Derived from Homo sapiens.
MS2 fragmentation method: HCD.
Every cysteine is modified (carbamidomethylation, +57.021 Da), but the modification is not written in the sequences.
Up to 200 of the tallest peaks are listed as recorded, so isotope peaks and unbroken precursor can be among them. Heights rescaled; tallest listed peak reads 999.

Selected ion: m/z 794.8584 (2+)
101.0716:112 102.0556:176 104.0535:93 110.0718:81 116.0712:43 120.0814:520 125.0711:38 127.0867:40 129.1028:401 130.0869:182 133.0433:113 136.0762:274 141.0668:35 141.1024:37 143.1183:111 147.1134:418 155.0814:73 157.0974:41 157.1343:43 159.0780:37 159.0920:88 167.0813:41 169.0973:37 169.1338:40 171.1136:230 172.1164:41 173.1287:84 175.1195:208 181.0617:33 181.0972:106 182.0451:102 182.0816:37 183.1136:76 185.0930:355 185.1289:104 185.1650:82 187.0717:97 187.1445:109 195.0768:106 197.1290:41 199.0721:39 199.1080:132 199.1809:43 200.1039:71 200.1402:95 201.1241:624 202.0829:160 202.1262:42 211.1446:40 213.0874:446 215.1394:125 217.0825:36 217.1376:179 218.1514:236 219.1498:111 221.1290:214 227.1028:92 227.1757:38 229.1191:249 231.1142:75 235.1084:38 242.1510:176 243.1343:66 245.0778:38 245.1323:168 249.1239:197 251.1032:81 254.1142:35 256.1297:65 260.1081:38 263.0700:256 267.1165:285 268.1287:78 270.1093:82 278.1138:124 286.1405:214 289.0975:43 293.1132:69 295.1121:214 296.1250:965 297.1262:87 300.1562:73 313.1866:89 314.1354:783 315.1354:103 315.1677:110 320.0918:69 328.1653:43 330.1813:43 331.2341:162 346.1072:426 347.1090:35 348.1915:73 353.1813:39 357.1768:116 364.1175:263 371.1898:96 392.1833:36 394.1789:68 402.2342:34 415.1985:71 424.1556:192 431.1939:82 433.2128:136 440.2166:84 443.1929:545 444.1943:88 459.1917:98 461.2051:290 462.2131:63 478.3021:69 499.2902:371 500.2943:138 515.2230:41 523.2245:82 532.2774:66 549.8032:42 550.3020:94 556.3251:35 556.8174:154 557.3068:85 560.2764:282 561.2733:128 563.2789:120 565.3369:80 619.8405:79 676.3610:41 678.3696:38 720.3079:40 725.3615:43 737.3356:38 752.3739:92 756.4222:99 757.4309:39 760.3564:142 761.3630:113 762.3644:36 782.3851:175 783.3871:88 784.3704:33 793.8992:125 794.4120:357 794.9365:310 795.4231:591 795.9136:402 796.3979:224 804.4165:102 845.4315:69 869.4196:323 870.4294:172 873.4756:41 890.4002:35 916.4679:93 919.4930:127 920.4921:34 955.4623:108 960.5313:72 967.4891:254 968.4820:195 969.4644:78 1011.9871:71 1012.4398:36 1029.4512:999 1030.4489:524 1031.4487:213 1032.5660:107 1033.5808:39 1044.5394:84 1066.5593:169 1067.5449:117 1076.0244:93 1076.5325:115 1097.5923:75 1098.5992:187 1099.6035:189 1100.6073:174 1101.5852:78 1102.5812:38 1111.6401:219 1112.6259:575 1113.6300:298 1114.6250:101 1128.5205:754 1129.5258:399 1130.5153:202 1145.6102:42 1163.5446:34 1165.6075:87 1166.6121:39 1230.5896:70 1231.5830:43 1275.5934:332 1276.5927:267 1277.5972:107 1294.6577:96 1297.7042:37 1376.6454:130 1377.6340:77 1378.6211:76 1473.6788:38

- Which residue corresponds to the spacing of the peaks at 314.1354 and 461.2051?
  Gap 147.0697: phenylalanine (F), residue mass 147.0684.

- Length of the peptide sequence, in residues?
  Number of residues: 14.

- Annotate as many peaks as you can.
  147.1134 -> y1 +K, 218.1514 -> y2 +A, 331.2341 -> y3 +L, 478.3021 -> y4 +F, 565.3369 -> y5 +S, 725.3615 -> y6 +C, 782.3851 -> y7 +G, 869.4196 -> y8 +S, 1029.4512 -> y9 +C, 515.2230 -> y9++, 1128.5205 -> y10 +V, 1275.5934 -> y11 +F, 1376.6454 -> y12 +T, 1473.6788 -> y13 +P, 213.0874 -> b2 +DP, 314.1354 -> b3 +T, 461.2051 -> b4 +F, 560.2764 -> b5 +V, 720.3079 -> b6 +C, 129.1028 -> y1-H2O, 130.0869 -> y1-NH3, 200.1402 -> y2-H2O, 201.1241 -> y2-NH3, 195.0768 -> b2-H2O, 296.1250 -> b3-H2O, 443.1929 -> b4-H2O, 185.0930 -> a2, 286.1405 -> a3, 433.2128 -> a4, 532.2774 -> a5, 157.1343 -> internal-LA-CO, 171.1136 -> internal-PT-CO, 181.0972 -> internal-PT-H2O, 185.1289 -> internal-LA, 199.1080 -> internal-PT, 221.1290 -> internal-TF-CO, 231.1142 -> internal-TF-H2O, 235.1084 -> internal-SF, 249.1239 -> internal-TF, 260.1081 -> internal-VC, 330.1813 -> internal-TFV-H2O, 348.1915 -> internal-TFV, 120.0814 -> Imm-F, 133.0433 -> Imm-C(cam), 172.1164 -> internal-PT-CO M+1, 202.1262 -> y2-NH3 M+1, 297.1262 -> b3-H2O M+1, 315.1354 -> b3 M+1, 444.1943 -> b4-H2O M+1, 462.2131 -> b4 M+1, 783.3871 -> y7 M+1, 870.4294 -> y8 M+1, 1030.4489 -> y9 M+1, 1031.4487 -> y9 M+2, 1129.5258 -> y10 M+1, 1276.5927 -> y11 M+1, 1277.5972 -> y11 M+2

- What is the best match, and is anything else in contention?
  * DPTFVCSGCSFLAK - 0.99